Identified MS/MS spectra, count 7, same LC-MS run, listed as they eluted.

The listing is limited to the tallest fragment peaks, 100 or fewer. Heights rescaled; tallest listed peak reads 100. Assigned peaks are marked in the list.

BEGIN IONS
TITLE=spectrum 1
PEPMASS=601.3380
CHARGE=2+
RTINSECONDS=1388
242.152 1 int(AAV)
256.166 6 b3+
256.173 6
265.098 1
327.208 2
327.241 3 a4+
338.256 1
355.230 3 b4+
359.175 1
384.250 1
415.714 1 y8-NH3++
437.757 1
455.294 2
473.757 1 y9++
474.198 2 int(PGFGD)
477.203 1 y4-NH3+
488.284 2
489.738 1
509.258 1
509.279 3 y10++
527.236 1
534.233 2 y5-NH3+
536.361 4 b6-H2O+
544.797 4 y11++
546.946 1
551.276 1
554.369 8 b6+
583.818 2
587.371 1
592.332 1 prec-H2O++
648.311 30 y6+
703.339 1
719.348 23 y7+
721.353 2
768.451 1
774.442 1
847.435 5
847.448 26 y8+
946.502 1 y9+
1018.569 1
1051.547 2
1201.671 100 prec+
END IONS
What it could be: {"IAAVKAPGFGDR": "99%"}
Modified residues: none
Molecular formula: C54H88N16O15
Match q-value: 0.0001
Species: Brucella abortus

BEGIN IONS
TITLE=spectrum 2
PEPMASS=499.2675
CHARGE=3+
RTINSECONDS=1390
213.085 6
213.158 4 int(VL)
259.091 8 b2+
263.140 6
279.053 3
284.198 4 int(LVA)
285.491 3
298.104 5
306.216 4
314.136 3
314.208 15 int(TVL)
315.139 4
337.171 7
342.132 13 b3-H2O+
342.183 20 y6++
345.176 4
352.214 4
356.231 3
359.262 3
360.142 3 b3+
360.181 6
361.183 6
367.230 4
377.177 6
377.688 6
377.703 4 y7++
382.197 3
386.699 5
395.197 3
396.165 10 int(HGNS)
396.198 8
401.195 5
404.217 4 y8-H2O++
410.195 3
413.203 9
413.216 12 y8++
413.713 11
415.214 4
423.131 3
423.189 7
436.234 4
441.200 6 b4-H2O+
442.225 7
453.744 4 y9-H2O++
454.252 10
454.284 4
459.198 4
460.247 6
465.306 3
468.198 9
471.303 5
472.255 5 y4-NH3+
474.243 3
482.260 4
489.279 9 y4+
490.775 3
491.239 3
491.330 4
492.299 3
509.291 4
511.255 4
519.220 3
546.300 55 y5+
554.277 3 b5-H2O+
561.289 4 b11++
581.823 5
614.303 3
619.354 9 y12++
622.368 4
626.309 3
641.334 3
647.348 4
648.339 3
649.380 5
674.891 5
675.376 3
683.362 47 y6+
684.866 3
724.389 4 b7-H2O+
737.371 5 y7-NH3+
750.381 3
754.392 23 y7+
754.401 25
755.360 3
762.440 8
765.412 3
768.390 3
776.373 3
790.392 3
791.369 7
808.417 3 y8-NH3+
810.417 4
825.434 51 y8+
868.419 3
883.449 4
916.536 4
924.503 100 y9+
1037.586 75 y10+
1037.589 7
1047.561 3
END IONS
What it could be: {"EETVLVAAHGNSLR": "99%"}
Modified residues: none
Molecular formula: C63H106N20O22
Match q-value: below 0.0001
Species: Brucella abortus

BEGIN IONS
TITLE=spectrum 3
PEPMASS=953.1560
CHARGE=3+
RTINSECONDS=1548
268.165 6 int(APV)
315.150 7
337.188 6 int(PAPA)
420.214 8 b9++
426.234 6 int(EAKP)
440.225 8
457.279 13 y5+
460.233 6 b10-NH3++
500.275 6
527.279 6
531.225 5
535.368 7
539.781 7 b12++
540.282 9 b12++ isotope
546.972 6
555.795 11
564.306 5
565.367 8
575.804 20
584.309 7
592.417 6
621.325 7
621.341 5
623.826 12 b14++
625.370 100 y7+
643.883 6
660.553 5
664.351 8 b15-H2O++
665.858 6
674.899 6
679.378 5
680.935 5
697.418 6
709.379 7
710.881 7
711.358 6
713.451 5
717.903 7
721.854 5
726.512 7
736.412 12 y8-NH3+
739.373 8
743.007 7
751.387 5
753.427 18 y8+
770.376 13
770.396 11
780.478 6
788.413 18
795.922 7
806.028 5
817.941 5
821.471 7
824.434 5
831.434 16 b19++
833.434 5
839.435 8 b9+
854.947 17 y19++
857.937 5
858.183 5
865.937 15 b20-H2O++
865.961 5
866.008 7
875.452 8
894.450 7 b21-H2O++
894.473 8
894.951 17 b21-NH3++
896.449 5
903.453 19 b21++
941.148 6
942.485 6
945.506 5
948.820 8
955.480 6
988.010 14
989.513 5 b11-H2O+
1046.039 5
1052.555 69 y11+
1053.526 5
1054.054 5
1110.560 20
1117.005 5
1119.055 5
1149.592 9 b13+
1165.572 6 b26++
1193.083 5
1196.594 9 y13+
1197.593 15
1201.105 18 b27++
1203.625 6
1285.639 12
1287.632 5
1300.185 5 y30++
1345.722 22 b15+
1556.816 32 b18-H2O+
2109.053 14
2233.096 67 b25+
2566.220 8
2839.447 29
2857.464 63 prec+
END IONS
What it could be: {"EEAKPAAAAPAAAPVASASSGPAMQPAPAAAK": "90%"}
Modified residues: none
Molecular formula: C123H201N35O41S
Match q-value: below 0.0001
Species: Brucella abortus

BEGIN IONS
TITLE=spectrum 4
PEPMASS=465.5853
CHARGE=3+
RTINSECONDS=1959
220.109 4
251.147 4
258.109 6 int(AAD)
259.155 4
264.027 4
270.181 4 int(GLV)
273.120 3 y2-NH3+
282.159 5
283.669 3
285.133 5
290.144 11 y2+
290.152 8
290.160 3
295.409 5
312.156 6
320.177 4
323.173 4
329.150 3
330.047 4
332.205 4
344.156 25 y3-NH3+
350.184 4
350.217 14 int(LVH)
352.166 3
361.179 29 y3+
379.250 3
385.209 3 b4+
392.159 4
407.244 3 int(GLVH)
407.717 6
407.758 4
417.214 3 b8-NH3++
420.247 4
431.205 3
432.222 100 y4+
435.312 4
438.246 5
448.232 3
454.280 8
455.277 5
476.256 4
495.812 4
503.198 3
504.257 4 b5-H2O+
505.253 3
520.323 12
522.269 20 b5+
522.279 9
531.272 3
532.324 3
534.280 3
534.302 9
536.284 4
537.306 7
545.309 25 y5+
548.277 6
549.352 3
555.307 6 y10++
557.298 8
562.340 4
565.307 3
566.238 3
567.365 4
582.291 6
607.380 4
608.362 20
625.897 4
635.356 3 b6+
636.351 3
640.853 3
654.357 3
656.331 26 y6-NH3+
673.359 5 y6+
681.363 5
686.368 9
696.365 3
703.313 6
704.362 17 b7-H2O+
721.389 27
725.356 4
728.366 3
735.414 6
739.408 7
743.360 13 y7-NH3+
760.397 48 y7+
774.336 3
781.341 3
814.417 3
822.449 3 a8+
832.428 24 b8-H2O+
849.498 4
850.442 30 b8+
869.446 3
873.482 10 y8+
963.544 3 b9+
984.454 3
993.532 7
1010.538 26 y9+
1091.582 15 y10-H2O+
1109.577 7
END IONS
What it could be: {"DGLVHISQLAADR": "99%"}
Modified residues: none
Molecular formula: C59H99N19O20
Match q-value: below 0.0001
Species: Brucella abortus

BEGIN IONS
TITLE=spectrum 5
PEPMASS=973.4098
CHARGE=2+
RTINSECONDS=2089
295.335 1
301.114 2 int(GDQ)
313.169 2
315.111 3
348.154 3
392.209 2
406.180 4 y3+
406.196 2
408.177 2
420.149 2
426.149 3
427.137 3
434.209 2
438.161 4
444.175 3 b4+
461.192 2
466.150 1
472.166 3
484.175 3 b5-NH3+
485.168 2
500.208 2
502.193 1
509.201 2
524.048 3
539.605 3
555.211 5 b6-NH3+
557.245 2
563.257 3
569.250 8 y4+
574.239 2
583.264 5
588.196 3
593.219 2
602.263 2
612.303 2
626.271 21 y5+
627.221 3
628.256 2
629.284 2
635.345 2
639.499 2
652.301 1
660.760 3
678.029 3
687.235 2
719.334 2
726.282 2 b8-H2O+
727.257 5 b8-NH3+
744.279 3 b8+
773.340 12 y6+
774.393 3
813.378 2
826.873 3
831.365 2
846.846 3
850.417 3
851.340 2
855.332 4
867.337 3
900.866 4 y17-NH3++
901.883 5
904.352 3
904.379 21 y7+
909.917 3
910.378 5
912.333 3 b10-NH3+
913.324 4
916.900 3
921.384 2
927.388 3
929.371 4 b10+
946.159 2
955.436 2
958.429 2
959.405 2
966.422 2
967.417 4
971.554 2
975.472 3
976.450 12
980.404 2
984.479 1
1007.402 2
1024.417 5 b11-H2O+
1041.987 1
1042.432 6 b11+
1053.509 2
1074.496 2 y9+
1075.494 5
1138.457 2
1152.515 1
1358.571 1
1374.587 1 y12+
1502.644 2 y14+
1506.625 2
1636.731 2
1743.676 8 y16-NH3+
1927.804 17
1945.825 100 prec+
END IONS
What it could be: {"QGEEGAGDQGIMFGYAC[Carbamidomethyl]R": "99%"}
Modified residues: carbamidomethylation on C17
Molecular formula: C80H120N24O29S2
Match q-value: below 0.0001
Species: Brucella abortus

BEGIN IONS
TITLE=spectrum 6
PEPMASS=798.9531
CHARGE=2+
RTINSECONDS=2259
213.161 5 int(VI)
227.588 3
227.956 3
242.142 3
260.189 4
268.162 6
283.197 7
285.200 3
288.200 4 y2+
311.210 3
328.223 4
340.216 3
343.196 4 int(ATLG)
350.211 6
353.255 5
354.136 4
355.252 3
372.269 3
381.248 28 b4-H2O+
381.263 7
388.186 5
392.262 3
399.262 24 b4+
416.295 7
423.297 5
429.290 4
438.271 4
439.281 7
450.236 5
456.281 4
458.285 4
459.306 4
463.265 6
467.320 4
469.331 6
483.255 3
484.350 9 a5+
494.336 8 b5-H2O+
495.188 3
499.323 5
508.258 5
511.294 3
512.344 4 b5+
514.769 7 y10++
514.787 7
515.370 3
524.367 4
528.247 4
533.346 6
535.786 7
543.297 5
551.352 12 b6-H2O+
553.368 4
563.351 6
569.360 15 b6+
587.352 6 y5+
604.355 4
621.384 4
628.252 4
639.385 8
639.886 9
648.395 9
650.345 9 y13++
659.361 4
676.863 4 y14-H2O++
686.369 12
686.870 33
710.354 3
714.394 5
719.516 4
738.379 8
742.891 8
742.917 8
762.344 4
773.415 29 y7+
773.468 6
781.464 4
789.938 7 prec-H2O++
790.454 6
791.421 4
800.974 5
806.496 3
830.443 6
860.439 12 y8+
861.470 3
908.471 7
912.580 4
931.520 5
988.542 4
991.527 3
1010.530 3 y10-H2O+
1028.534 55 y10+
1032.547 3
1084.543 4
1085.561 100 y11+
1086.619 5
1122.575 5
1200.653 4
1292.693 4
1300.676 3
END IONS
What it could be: {"ILATLGPASGEEAVIR": "99%"}
Modified residues: none
Molecular formula: C70H121N19O23
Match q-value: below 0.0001
Species: Brucella abortus

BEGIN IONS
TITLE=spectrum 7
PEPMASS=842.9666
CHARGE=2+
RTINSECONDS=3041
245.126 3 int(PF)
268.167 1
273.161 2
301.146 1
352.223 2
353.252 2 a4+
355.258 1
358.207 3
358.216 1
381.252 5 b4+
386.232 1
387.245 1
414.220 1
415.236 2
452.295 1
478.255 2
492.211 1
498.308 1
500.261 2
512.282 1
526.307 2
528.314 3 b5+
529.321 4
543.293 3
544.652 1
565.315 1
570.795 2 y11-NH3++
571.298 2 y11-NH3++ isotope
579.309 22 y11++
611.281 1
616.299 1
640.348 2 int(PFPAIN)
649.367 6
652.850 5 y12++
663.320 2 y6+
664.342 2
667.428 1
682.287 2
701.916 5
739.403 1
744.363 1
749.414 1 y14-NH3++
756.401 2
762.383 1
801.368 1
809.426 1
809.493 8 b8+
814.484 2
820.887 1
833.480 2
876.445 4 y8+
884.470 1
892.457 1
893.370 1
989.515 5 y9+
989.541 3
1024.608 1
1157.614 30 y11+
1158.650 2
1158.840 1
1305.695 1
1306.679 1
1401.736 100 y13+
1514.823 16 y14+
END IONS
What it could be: {"GLLPFPAINVNDSVTK": "90%"}
Modified residues: none
Molecular formula: C77H125N19O23
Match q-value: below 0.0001
Species: Brucella abortus

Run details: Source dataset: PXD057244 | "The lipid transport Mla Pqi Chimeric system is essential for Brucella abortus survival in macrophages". Species of origin: Brucella abortus. Cells lysed with DDM buffer and sonicated; avidin blocking; MpcA-StrepTag affinity purification on MagStrep XT beads; FASP tryptic digestion; LC-MS/MS on a timsTOF Pro. Sample details: material: cell lysate; extract: Strep-tag affinity pull-down of MpcA (MagStrep XT beads). Peptides were produced with trypsin as the protease. Instrument of acquisition: timsTOF Pro.